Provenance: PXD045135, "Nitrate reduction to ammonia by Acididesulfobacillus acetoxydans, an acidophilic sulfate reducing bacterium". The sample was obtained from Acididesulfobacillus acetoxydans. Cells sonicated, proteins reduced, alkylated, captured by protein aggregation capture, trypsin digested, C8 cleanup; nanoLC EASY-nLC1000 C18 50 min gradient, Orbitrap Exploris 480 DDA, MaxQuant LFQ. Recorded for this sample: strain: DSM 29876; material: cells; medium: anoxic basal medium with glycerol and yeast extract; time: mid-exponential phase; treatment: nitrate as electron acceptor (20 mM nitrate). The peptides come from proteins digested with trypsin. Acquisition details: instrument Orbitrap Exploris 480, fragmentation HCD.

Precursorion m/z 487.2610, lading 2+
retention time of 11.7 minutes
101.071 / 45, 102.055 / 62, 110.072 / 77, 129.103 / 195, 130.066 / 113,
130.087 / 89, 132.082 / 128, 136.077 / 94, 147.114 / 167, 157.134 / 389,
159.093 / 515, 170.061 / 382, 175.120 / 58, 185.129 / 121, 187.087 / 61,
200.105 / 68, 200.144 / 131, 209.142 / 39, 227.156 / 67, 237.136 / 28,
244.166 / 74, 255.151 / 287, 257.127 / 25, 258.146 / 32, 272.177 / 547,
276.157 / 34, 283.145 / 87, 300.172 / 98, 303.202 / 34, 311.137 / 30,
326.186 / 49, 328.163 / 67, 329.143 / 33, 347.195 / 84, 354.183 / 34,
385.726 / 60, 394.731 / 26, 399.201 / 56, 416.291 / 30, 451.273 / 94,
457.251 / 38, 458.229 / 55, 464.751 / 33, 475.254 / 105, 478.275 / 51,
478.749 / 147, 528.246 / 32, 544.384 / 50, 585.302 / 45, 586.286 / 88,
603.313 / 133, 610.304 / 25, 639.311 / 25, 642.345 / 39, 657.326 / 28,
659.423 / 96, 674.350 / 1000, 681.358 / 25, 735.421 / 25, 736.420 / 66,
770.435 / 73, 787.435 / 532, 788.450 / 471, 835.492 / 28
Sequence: WLAQQAEK [99%]
Theoretical neutral mass: 972.5029 Da | Share of listed intensity explained: 54% | Backbone bonds with an ion: 7 of 7 | Protein's organism: Acididesulfobacillus acetoxydans | Measured neutral mass: 972.507 Da | Residues whose order the peaks leave open: none
Fragment matches: [(101.071, "imm Q"), (102.055, "imm E"), (129.103, "y1-H2O"), (130.087, "y1-NH3"), (147.114, "y1"), (159.093, "imm W"), (200.105, "internal AQ"), (257.127, "internal QQ"), (258.146, "y2-H2O"), (272.177, "a2"), (276.157, "y2"), (300.172, "b2"), (328.163, "internal AQQ"), (347.195, "y3"), (399.201, "internal AQQA"), (458.229, "y4-NH3"), (475.254, "y4"), (478.749, "parent-NH3++"), (585.302, "y5-H2O"), (586.286, "y5-NH3"), (603.313, "y5"), (610.304, "b5-NH3"), (657.326, "y6-NH3"), (674.350, "y6"), (787.435, "y7")]
Another precursor seems to contribute: ALEDKLGVK [z=2] - b2 185.129, y3 303.202, y4 416.291, y5 544.384, y7 788.450